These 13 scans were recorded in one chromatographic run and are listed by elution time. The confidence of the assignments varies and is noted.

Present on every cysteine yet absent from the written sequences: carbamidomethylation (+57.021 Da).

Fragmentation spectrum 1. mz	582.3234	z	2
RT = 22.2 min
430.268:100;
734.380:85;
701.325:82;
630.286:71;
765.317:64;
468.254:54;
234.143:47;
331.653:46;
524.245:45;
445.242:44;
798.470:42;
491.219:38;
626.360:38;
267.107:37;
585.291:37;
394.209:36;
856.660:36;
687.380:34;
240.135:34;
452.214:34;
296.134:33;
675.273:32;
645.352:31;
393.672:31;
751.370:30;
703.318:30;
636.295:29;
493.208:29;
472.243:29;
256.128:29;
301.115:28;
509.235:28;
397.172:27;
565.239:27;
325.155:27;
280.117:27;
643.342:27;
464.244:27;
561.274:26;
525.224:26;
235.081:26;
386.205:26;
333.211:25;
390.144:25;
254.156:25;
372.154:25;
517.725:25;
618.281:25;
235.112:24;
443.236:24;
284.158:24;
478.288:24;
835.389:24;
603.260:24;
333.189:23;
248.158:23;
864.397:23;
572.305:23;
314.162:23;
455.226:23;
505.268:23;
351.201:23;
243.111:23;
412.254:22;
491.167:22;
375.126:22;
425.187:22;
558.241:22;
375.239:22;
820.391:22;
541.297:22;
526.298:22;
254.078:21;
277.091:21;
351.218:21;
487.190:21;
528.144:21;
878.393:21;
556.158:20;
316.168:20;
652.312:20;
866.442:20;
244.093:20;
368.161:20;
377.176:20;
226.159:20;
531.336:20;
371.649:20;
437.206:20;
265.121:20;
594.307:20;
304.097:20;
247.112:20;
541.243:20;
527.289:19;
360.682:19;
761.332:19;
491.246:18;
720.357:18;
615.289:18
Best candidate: VEHGTPIPVSK (confidence 0.50)
Explained peaks:
234.143  y2
333.211  y3
412.254  y4-H2O
430.268  y4
524.245  b5
734.380  b7
798.470  y8

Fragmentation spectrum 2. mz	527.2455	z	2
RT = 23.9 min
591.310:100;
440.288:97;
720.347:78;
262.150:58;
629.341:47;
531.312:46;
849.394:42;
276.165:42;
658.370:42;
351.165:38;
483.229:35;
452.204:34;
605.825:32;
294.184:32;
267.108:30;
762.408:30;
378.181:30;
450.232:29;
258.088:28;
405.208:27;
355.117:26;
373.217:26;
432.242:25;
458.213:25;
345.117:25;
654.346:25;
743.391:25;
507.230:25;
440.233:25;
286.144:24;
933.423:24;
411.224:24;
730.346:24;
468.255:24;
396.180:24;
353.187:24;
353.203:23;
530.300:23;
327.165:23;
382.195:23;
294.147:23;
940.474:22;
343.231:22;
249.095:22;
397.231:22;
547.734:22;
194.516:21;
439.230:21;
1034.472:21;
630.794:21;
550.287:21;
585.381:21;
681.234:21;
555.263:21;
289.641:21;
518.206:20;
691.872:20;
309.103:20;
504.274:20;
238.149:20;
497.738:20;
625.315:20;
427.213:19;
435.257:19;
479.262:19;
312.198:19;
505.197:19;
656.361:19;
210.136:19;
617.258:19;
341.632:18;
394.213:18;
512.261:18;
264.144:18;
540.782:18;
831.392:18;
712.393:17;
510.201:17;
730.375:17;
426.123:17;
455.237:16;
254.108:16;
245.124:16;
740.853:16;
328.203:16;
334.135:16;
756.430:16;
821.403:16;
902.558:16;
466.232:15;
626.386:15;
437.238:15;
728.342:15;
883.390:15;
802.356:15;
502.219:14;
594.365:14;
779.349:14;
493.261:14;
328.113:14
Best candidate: GFEESVETR (confidence 0.90)
PTMs: none
Mass error: -1.0 ppm
Intensity explained: 14%
Termini: one end was not made by the enzyme
Order not fixed by the main ion series: G1-F2, T8-R9
Explained peaks:
276.165  y2
334.135  b3
405.208  y3
504.274  y4
591.310  y5
720.347  y6
831.392  y7-H2O
849.394  y7

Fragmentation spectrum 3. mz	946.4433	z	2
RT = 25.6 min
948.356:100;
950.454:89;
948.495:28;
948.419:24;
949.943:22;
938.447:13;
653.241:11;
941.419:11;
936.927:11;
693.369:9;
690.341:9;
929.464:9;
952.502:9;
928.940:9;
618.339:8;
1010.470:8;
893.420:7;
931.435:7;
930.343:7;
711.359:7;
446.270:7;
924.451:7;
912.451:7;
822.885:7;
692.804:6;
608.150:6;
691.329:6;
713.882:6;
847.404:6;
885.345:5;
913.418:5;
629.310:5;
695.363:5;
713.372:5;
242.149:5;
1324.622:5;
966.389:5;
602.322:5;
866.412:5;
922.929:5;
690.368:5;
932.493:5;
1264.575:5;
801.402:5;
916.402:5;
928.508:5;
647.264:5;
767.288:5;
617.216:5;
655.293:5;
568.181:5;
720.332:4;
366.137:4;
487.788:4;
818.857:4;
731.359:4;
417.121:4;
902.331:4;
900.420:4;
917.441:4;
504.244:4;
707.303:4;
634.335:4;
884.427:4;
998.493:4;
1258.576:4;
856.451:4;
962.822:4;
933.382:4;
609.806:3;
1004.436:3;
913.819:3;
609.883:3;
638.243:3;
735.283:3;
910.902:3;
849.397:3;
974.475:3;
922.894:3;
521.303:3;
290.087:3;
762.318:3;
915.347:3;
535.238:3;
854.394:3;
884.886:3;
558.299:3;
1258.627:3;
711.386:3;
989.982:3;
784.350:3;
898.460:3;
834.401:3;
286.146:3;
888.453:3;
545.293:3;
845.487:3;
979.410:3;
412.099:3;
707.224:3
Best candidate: no peptide assigned

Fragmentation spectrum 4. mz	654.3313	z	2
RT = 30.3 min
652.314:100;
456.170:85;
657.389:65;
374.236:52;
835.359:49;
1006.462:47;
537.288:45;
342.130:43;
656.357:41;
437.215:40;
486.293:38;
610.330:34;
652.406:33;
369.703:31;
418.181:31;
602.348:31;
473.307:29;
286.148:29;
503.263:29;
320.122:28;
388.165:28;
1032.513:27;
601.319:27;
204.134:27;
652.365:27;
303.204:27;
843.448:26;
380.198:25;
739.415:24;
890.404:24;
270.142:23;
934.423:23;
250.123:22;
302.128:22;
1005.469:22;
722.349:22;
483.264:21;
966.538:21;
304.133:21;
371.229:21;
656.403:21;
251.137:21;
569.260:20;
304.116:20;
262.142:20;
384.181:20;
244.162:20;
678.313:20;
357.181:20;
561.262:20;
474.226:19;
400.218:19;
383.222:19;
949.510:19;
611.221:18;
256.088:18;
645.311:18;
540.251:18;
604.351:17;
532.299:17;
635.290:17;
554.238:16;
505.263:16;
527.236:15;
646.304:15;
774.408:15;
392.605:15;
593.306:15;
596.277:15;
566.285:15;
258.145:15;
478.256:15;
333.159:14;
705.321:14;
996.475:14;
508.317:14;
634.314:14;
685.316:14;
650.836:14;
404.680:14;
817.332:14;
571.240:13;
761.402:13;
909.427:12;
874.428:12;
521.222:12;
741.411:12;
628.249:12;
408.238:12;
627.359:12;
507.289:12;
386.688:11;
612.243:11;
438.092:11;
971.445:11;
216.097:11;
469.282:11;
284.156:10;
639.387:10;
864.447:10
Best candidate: PDENIHEVAVGK (confidence 0.99)
PTMs: none
Mass error: -2.8 ppm
Intensity explained: 24%
Termini: one end was not made by the enzyme
Order not fixed by the main ion series: P1-E3, G11-K12
Explained peaks:
204.134  y2
303.204  y3
342.130  b3
374.236  y4
418.181  b7^2
437.215  int(HEVA)
456.170  b4
473.307  y5
569.260  b5
602.348  y6
739.415  y7
817.332  b7-H2O
835.359  b7
934.423  b8
949.510  y9-NH3
966.538  y9
1005.469  b9

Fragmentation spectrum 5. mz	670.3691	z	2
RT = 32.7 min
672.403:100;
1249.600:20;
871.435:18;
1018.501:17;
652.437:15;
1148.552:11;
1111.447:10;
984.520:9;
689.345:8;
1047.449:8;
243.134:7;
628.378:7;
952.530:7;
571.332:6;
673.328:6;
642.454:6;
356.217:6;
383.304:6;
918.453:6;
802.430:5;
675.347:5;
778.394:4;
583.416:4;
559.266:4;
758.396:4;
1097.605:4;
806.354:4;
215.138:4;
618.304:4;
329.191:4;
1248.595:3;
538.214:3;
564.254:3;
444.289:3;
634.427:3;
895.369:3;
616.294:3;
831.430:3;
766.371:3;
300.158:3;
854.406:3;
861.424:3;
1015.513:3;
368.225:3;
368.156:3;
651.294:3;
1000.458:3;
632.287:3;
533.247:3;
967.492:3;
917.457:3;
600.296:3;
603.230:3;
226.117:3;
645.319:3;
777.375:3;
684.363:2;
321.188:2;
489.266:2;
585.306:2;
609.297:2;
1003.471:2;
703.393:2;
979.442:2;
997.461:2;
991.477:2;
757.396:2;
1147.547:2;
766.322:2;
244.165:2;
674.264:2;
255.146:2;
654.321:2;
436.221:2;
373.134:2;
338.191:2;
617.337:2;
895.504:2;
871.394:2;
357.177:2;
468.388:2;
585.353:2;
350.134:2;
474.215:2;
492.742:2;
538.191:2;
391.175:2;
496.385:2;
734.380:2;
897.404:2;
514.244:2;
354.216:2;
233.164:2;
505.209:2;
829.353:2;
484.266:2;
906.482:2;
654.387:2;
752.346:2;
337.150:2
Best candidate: IEILNADNKPGR (confidence 0.90)
PTMs: none
Mass error: -1.4 ppm
Intensity explained: 14%
Termini: one end was not made by the enzyme
Order not fixed by the main ion series: I1-E2, N8-K9, P10-R12
Explained peaks:
215.138  a2
243.134  b2
329.191  y3
356.217  b3
436.221  y8^2
571.332  y5
654.387  b6
757.396  y7
854.406  y8-NH3
871.435  y8
967.492  y9-NH3
984.520  y9
1097.605  y10

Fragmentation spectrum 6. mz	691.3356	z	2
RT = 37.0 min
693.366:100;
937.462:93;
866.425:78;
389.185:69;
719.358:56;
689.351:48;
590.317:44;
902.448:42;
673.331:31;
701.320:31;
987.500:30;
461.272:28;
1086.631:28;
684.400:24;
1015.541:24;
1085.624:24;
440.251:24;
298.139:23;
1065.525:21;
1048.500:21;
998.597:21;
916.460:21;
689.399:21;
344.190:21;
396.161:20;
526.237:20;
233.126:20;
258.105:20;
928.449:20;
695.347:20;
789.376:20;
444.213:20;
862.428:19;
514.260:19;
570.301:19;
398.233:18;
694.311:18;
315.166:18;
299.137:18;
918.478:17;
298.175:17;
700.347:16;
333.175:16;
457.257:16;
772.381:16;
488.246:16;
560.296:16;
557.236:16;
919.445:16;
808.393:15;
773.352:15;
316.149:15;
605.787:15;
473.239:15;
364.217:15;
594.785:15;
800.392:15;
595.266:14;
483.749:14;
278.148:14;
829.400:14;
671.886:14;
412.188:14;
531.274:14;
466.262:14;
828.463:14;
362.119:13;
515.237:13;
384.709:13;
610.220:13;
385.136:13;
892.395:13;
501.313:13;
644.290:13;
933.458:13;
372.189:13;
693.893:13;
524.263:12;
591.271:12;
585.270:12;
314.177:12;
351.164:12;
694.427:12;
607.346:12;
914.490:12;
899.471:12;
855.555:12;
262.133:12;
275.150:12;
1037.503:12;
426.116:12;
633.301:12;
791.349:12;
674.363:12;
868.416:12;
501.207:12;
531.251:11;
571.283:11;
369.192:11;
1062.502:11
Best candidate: SDLQAFEESNIK as its M+1 isotope (confidence 0.99)
PTMs: none
Intensity explained: 24%
Order not fixed by the main ion series: S1-L3, S9-K12
Explained peaks:
298.139  b3-H2O
315.166  int(SNI)
316.149  b3
444.213  b4
461.272  y4
515.237  b5
524.263  y9-H2O^2
590.317  y5
719.358  y6
773.352  b7-H2O
791.349  b7
866.425  y7
919.445  y8-H2O
937.462  y8
1048.500  y9-NH3
1065.525  y9

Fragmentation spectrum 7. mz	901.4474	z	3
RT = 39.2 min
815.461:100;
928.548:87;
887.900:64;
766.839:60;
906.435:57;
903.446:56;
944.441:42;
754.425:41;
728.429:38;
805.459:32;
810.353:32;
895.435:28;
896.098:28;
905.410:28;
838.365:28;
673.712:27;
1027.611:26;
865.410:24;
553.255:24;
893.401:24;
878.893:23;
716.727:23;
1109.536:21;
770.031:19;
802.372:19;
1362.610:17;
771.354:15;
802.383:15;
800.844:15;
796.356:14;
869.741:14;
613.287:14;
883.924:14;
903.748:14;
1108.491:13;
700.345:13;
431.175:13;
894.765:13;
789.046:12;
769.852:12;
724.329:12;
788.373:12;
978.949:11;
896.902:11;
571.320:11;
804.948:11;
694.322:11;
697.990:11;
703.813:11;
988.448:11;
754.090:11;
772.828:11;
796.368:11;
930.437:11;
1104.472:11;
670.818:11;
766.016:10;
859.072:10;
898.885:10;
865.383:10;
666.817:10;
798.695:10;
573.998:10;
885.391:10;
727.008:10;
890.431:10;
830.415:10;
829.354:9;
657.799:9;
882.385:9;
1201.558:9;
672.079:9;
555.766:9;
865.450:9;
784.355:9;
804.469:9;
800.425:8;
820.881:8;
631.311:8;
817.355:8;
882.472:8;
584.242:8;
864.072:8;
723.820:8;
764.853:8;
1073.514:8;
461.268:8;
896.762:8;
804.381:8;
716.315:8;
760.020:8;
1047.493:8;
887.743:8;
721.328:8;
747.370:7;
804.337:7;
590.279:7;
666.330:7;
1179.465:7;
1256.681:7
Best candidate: not identified

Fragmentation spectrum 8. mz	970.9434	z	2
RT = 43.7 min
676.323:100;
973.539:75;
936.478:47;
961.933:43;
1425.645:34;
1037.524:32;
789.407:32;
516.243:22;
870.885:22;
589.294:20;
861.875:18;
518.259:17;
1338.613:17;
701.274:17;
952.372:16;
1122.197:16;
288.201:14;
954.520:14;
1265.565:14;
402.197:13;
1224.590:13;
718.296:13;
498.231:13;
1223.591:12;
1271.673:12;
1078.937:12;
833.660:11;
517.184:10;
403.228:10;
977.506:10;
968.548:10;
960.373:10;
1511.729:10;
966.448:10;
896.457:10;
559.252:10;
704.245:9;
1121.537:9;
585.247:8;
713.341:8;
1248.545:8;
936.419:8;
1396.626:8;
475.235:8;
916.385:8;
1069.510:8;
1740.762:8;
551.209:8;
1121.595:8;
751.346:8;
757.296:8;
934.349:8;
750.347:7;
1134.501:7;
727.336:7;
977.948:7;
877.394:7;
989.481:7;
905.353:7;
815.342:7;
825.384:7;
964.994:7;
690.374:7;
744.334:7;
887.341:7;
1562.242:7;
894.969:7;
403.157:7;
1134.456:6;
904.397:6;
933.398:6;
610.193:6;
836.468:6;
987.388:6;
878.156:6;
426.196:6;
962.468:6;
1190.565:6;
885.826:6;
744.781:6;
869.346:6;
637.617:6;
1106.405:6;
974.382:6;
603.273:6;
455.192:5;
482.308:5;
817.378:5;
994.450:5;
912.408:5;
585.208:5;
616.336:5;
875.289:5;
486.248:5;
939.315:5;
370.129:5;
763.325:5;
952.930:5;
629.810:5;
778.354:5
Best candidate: SISNNSDGETFISADDLR (confidence 0.99)
PTMs: none
Mass error: -1.9 ppm
Intensity explained: 48%
Termini: one end was not made by the enzyme
Order not fixed by the main ion series: S1-I2, S3-N4, G8-E9, L17-R18
Explained peaks:
288.201  y2
402.197  b4
403.157  int(SNNS)
403.228  y3
498.231  b5-H2O
516.243  b5
518.259  y4
589.294  y5
603.273  b6
676.323  y6
701.274  b7-NH3
718.296  b7
789.407  y7
861.875  y16-H2O^2
870.885  y16^2
887.341  b9-NH3
936.478  y8
961.933  precursor-H2O^2
987.388  b10-H2O
1037.524  y9
1134.456  b11-H2O
1223.591  y11
1224.590  y11 13C
1248.545  b12-NH3
1265.565  b12
1338.613  y12
1425.645  y13
1740.762  y16

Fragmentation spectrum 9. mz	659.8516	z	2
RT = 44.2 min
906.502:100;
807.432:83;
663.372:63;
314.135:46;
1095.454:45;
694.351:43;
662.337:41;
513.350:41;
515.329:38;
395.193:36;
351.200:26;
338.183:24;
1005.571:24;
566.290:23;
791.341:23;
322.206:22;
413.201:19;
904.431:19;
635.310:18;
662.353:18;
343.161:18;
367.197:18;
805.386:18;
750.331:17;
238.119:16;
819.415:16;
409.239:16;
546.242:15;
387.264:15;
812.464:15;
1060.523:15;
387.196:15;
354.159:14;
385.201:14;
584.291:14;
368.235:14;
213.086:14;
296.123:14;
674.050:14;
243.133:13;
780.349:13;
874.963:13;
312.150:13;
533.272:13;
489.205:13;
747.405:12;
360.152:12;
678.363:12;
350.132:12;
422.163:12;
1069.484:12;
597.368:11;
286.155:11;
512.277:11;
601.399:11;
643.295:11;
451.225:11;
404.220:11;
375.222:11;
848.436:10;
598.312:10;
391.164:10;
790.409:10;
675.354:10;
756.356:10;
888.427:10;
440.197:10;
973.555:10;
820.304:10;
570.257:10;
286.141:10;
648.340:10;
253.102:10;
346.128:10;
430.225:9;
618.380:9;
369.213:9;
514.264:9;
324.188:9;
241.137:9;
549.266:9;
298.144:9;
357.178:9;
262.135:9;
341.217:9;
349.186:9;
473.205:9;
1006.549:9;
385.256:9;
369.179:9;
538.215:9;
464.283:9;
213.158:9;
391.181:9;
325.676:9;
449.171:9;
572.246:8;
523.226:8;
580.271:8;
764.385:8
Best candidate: [Delta:H(2)C(2)]-EGTVVLQYEVR (confidence 0.90)
PTMs: an acetaldehyde adduct on the N-terminus
Mass error: -3.2 ppm
Intensity explained: 27%
Order not fixed by the main ion series: E1-G2, Y8-R11
Explained peaks:
213.086  b2
286.141  a3
296.123  b3-H2O
314.135  b3
341.217  int(VLQ)
395.193  b4-H2O
404.220  y6^2
413.201  b4
549.266  y4-NH3
566.290  y4
694.351  y5
790.409  y6-NH3
807.432  y6
906.502  y7
1005.571  y8

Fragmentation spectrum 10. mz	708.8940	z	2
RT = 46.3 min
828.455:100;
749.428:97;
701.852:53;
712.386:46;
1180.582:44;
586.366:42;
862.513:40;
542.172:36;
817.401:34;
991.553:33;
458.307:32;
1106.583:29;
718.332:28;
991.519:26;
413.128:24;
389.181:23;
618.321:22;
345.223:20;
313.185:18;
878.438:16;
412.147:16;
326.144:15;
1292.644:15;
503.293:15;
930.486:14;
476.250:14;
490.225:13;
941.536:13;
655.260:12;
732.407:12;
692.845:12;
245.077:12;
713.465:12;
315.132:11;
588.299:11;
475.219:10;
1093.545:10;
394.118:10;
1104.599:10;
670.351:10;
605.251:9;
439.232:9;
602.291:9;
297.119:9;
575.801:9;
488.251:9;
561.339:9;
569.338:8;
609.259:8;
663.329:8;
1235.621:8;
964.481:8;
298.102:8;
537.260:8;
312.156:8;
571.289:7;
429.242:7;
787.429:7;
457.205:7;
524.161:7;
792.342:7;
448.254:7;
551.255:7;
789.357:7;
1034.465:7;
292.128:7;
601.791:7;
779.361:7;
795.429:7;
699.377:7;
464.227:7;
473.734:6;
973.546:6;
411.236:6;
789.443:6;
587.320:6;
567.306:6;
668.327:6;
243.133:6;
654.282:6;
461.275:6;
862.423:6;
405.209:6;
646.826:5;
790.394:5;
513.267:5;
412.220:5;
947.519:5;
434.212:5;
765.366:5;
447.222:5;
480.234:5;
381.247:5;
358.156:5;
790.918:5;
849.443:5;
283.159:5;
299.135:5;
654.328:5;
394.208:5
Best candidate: LAQYIPLN[Deamidated]GGTLR (confidence 0.80)
Explained peaks:
313.185  b3
429.242  y4-NH3
448.254  a4
476.250  b4
503.293  y5
618.321  y6
828.455  y8
941.536  y9
1104.599  y10

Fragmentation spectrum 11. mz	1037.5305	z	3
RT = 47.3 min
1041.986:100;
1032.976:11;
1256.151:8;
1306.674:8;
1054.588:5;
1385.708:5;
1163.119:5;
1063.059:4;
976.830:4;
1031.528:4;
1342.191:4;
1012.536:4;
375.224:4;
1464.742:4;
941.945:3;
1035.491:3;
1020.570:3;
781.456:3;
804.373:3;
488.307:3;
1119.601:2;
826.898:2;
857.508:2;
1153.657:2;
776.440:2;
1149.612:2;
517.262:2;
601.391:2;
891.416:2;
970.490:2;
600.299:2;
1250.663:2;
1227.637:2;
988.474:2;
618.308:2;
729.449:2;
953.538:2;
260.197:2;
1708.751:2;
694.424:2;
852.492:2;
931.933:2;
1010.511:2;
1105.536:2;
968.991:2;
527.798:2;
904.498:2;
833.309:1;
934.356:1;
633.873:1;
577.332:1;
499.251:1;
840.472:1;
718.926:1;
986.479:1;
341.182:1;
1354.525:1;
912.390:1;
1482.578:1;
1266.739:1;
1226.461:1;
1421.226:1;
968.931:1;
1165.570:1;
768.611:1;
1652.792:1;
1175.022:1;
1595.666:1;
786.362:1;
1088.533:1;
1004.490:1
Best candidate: M[Oxidation]EVSSSLKLSSSLSPSIINLQGSSSSIDIK (confidence 0.15); or SIQQRQSETVGM[Oxidation]EMQ[Deamidated]LLGELLHPLVEK (confidence 0.10); or SIQQ[Deamidated]RQSETVGM[Oxidation]EMQLLGELLHPLVEK (confidence 0.10); or SIQQRQ[Deamidated]SETVGM[Oxidation]EMQLLGELLHPLVEK (confidence 0.10)
Explained peaks under the best match:
260.197  y2
375.224  y3
488.307  y4
1004.490  y10-NH3
1031.528  precursor-H2O^3
1165.570  b11

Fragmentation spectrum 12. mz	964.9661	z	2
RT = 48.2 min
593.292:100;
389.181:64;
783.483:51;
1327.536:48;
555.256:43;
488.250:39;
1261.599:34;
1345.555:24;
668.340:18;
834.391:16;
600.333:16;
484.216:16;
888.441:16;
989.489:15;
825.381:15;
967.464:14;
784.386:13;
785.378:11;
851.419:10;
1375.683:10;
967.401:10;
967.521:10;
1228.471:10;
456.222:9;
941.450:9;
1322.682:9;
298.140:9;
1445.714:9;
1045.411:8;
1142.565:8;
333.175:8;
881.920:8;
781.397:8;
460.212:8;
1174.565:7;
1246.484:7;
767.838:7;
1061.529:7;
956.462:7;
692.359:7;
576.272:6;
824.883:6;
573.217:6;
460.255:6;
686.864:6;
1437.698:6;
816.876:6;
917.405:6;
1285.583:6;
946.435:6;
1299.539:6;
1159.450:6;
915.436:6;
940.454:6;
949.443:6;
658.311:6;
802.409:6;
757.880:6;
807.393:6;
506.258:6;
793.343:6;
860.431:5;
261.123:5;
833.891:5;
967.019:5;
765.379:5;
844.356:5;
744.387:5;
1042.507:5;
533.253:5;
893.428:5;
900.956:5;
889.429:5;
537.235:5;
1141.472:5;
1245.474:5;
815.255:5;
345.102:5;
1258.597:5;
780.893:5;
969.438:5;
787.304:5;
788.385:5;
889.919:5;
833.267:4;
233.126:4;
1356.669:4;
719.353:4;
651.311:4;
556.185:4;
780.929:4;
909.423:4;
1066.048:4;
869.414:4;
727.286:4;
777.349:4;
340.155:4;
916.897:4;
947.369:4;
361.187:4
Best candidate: [Delta:H(2)C(2)]-EAAWAISNATSGGSPDQIK (confidence 0.90)
PTMs: an acetaldehyde adduct on the N-terminus
Mass error: -5.1 ppm
Intensity explained: 23%
Order not fixed by the main ion series: E1-A3, S11-G12, G13-S14, P15-K19
Explained peaks:
298.140  b3
456.222  a4
484.216  b4
555.256  b5
600.333  y5
668.340  b6
744.387  y7
784.386  y8-NH3
807.393  y16-H2O^2
869.414  b8
888.441  y9
940.454  b9
956.462  precursor-NH3^2
989.489  y10
1042.507  y11-H2O
1174.565  y12
1261.599  y13
1356.669  y14-H2O
1445.714  y15

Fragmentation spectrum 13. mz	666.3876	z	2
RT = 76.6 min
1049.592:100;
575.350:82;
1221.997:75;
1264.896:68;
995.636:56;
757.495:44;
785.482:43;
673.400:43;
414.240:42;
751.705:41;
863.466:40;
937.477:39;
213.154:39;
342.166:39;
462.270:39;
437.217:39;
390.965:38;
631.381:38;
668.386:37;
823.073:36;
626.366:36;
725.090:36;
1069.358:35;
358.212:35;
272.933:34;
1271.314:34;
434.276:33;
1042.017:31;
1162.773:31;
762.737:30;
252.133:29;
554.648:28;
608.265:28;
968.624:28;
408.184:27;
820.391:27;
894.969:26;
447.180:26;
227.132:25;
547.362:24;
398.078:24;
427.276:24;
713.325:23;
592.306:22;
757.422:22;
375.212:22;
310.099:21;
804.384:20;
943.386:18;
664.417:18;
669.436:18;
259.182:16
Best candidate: LPPGPIPIPIFGN (confidence 0.70)
Explained peaks:
434.276  a5
462.270  b5
547.362  a6
575.350  b6
757.422  y7
757.495  a8
785.482  b8
995.636  b10

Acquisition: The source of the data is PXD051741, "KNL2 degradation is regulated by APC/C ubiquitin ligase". Sample from Arabidopsis thaliana. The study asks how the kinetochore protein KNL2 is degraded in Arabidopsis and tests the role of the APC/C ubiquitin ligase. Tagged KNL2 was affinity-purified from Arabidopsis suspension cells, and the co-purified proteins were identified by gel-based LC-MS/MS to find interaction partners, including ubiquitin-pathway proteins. Recorded for this sample: extract: IgG bead affinity purification, in-gel tryptic digest. Digestion protease: trypsin. For these measurements the instrument was maXis.